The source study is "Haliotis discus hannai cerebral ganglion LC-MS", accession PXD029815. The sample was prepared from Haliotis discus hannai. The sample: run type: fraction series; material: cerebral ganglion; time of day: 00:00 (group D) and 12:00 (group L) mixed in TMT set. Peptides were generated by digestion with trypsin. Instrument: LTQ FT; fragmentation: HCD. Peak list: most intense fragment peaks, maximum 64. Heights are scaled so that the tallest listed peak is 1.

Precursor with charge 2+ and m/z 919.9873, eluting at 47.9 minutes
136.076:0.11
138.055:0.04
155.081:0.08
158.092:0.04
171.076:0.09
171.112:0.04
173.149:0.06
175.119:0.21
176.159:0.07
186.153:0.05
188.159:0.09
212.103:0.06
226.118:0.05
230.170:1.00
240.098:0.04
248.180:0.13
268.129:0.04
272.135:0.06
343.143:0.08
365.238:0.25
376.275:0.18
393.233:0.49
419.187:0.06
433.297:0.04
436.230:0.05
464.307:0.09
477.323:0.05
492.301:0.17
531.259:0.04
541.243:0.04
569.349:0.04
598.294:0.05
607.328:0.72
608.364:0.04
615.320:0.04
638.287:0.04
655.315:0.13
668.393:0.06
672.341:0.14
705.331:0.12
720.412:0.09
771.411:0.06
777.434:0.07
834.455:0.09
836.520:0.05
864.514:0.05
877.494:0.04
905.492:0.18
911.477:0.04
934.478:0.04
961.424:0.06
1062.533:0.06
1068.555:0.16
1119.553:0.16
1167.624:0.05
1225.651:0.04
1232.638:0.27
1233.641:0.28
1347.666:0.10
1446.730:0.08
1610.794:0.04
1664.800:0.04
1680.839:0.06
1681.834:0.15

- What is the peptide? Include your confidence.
  (tmt)-YVDLGGAYVGPTQNR [99%]

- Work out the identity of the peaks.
  immonium Y (136.076), internal GP (155.081), y1-NH3 (158.092), internal LG (171.112), y1 (175.119), tag ion (230.170), y2-NH3 (272.135), a1 (365.238), b1 (393.233), a2 (464.307), b2 (492.301), y5-NH3 (598.294), b3 (607.328), y5 (615.320), y6-NH3 (655.315), y6 (672.341), b4 (720.412), y7 (771.411), b5 (777.434), b6 (834.455), a7 (877.494), b7 (905.492), precursor-NH3++ (911.477), y8 (934.478), y10 (1062.533), b8 (1068.555), y11 (1119.553), b9 (1167.624), y12 (1232.638), y12 13C (1233.641), y13 (1347.666), y14 (1446.730)